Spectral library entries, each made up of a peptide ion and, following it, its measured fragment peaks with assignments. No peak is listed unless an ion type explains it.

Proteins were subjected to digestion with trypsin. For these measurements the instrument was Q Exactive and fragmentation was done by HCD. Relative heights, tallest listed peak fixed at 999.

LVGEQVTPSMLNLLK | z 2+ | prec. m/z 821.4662
129.102 168 y1-18
130.086 67 y1-17
147.113 127 y1
185.165 519 a2
213.160 370 b2
260.197 80 y2
270.181 119 b3
286.138 81 int VGE
311.169 56 int QVT-18
315.130 347 int GEQ
329.181 123 int QVT
371.226 101 a4
399.224 129 b4
414.197 216 int VGEQ
487.319 89 y4
527.282 180 b5
613.350 83 y11-18(2+)
626.352 141 b6
656.343 70 int PSMLNL
727.405 102 b7
915.534 999 y8
1016.581 883 y9
1115.651 396 y10
1243.716 191 y11
1429.775 248 y13
P(correct): 99%

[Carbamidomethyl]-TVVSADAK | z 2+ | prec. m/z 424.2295
72.082 249 imm. V
74.061 20 imm. T
84.081 67 imm. K-17
129.102 134 y1-18
130.086 20 y1-17
131.081 370 a1
147.113 118 y1
159.076 33 b1
169.098 19 int VS-18
171.149 18 int VV-28
187.071 76 int AD
187.108 24 int VS
199.145 13 int VV
200.139 34 y2-18
201.123 272 y2-17
218.150 330 y2
230.150 999 a2
237.122 16 y5-18(2+)
240.134 91 b2-18
258.144 256 b2
274.101 79 int SAD
333.175 30 y3
345.138 50 int SADA
357.212 27 b3
373.171 81 int VSAD
491.246 232 y5
590.313 682 y6
689.378 109 y7
P(correct): 85%